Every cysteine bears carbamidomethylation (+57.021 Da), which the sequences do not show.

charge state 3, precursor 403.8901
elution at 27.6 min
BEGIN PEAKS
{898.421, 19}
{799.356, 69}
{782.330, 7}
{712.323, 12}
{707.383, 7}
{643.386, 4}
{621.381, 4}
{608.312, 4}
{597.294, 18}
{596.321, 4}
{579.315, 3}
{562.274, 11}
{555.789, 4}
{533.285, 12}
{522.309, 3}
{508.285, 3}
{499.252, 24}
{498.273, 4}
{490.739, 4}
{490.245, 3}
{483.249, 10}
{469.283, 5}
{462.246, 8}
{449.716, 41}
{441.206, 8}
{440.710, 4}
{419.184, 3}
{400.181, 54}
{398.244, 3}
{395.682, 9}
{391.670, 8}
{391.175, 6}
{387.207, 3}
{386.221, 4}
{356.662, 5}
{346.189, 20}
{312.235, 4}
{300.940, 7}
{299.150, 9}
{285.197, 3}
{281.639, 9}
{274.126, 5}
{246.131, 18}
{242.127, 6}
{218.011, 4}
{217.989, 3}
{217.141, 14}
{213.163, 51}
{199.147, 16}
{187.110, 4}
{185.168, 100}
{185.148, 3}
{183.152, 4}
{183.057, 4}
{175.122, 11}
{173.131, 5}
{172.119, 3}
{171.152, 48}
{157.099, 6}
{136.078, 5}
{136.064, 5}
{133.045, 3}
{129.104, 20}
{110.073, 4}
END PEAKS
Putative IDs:
* VLVVSDNHGNR [99%]
PTMs: none
Formula: C50H84N18O17
Monoisotopic mass: 1208.6262 Da
Mass error: +18.4 ppm
Bonds covered: 9 of 10
Protein: Phosphoesterase (ysnB, A0A1D2KT03)
Residues: 3-13
Taxon: Brochothrix thermosphacta
Residues the ladder does not order: G9-N10
Annotated peaks: a2 at 185.168, y7 at 799.356, y7++ at 400.181, b2 at 213.163, internal VV-CO at 171.152, y8++ at 449.716, y9++ at 499.252, y3 at 346.189, y8 at 898.421, y5 at 597.294, internal VV at 199.147, y6 at 712.323, y1 at 175.122, y4 at 483.249, y5++ at 299.150, y7-NH3++ at 391.670, y8-NH3++ at 441.206, y7-NH3 at 782.330, y4++ at 242.127, y7-H2O++ at 391.175, y6++ at 356.662, imm. H at 110.073, b3 at 312.235, y10++ at 555.789, internal VS at 187.110, y9-NH3++ at 490.739, y8-H2O++ at 440.710, y9-H2O++ at 490.245

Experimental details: Sample conditions: material: bacterial cells; medium: meat simulation medium; time: exponential growth phase. Proteins were proteolysed with trypsin. MS/MS on Q Exactive HF-X, fragmentation by HCD.